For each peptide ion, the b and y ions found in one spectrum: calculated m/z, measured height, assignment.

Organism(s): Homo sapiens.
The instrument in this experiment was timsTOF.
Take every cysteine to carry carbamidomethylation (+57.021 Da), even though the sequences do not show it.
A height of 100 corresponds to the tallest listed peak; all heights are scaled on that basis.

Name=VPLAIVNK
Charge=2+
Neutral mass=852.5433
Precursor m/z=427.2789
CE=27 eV
|| peak_mz || I(rel) % || annotation ||
|| 261.156 || 81 || y2 ||
|| 360.224 || 94 || y3 ||
|| 381.250 || 40 || b4 ||
|| 473.308 || 28 || y4 ||
|| 494.334 || 63 || b5 ||
|| 544.345 || 86 || y5 ||
|| 657.429 || 100 || y6 ||
|| 754.482 || 95 || y7 ||

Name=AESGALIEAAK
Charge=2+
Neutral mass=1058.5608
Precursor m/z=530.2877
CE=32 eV
|| peak_mz || I(rel) % || annotation ||
|| 416.178 || 80 || b5 ||
|| 418.230 || 47 || y4 ||
|| 531.314 || 22 || y5 ||
|| 642.346 || 54 || b7 ||
|| 644.398 || 37 || y6 ||
|| 715.435 || 38 || y7 ||
|| 772.456 || 32 || y8 ||
|| 842.425 || 45 || b9 ||
|| 859.488 || 100 || y9 ||
|| 988.531 || 61 || y10 ||

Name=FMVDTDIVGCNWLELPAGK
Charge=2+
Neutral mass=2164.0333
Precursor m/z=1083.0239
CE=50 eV
|| peak_mz || I(rel) % || annotation ||
|| 275.171 || 53 || y3 ||
|| 279.116 || 56 || b2 ||
|| 372.224 || 71 || y4 ||
|| 378.185 || 25 || b3 ||
|| 485.308 || 34 || y5 ||
|| 493.212 || 43 || b4 ||
|| 614.351 || 73 || y6 ||
|| 709.286 || 56 || b6 ||
|| 727.435 || 48 || y7 ||
|| 822.370 || 100 || b7 ||
|| 913.514 || 57 || y8 ||
|| 921.439 || 50 || b8 ||
|| 978.460 || 13 || b9 ||
|| 1138.491 || 35 || b10 ||
|| 1187.588 || 42 || y10 ||
|| 1244.609 || 84 || y11 ||
|| 1252.534 || 20 || b11 ||
|| 1343.678 || 50 || y12 ||
|| 1571.789 || 49 || y14 ||